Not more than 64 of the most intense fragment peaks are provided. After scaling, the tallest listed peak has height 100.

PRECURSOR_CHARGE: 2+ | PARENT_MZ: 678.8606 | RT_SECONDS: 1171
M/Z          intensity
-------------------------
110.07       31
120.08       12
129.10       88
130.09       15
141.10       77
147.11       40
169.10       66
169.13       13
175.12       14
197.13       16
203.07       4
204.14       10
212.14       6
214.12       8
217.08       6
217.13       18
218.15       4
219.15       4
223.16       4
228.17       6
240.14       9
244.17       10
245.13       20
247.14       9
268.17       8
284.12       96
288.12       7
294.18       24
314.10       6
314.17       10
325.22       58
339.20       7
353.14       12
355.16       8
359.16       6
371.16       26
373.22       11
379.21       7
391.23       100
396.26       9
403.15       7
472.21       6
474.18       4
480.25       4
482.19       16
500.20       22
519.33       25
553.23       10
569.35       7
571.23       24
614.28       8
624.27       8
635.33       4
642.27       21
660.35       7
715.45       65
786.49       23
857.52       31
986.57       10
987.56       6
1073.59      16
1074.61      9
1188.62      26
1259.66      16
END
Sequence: PADSEAAPVKPFK (very strong, 99%)
Error: -1.4 ppm
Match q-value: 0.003
Assigned peaks: imm(F) 120.08; y1-H2O 129.10; y1-NH3 130.09; a2 141.10; y1 147.11; b2 169.10; int(PV-CO) 169.13; int(PV) 197.13; int(DS) 203.07; int(SE) 217.08; int(PF-CO) 217.13; int(VK) 228.17; int(AAP) 240.14; int(PF) 245.13; int(APV) 268.17; b3 284.12; int(SEA) 288.12; y2 294.18; int(PVK) 325.22; int(AAPV) 339.20; b4-H2O 353.14; int(SEAA) 359.16; b4 371.16; y3-H2O 373.22; y3 391.23; int(APVK) 396.26; int(ADSE) 403.15; a5 472.21; b5-H2O 482.19; b5 500.20; y4 519.33; b6-H2O 553.23; int(PVKPF) 569.35; b6 571.23; b7 642.27; y6 715.45; y7 786.49; y8 857.52; y10 1073.59; y11 1188.62; y12 1259.66

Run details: Organism of origin: Prorocentrum donghaiense. Metaproteomic comparison of field-collected cells of the bloom-forming marine dinoflagellate Prorocentrum donghaiense at non-bloom, mid-bloom and late-bloom stages, asking how high biomass growth is sustained under low CO2 and inorganic nutrients. The deposited runs appear to be high-pH fractions of peptide samples. Conditions of this sample: material: cells (field phytoplankton); setting: coastal sea, dinoflagellate bloom area; extract: tryptic peptides, high-pH reversed-phase fraction. The sample was digested using trypsin. The peptide ions were fragmented by HCD; the mass spectrometer was Q Exactive HF.